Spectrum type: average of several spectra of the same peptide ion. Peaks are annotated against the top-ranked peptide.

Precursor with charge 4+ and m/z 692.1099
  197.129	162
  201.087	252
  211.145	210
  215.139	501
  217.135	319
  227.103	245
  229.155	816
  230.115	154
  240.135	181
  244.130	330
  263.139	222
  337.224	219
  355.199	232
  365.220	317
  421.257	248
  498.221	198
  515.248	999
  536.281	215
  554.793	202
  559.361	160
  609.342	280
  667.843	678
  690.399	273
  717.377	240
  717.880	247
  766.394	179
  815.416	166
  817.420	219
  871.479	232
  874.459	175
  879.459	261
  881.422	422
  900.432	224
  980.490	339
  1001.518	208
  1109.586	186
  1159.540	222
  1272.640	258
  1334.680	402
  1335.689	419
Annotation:
421.257 → y3 +VFR
536.281 → y4 +D
766.394 → y6 +MV
881.422 → y7 +D
980.490 → y8 +V
554.793 → y9++ +K
1334.680 → y11 +PE
667.843 → y11++
717.377 → y12++ +V
817.420 → y14++ +AE
215.139 → b2 +TL
197.129 → b2-H2O
355.199 → internal-PEK
717.880 → y12++ M+1
1335.689 → y11 M+1
Likeliest peptide: TLLGQQGYGTLAEVPEKVDMVDVFR (high, 90%)
Modifications: none
Calculated mass: 2764.4106 Da

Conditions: Sample from Escherichia coli. For these spectra the fragmentation method was HCD.